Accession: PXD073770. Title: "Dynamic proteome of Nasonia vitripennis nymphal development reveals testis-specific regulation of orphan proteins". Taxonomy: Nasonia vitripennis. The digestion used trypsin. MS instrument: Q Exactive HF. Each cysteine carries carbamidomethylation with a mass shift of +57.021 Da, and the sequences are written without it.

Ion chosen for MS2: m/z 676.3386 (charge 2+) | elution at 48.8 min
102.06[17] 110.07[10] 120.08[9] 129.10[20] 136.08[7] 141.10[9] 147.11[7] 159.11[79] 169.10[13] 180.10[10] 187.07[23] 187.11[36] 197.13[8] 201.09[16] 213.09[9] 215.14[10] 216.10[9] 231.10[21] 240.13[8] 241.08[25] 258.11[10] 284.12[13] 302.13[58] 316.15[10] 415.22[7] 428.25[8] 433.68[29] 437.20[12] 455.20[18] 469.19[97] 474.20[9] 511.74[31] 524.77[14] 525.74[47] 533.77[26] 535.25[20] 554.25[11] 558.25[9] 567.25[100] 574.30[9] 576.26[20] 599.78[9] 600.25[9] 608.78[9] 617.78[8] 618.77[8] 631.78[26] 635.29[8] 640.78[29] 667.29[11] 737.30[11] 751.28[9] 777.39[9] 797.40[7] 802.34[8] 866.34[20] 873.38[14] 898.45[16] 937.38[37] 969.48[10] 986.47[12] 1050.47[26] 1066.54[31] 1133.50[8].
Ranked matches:
- EGVPATFTVDSTK, probability 90%
Error: -3.0 ppm | Backbone bonds with an ion: 6 of 12 | Measured neutral mass: 1350.663 Da
Fragment annotation: a1 (102.06), imm(F) (120.08), y1-H2O (129.10), y1 (147.11), b2 (187.07), y10-H2O++ (524.77), y10++ (533.77), y11-H2O++ (574.30), y7 (797.40), y8 (898.45), y9 (969.48), y10 (1066.54)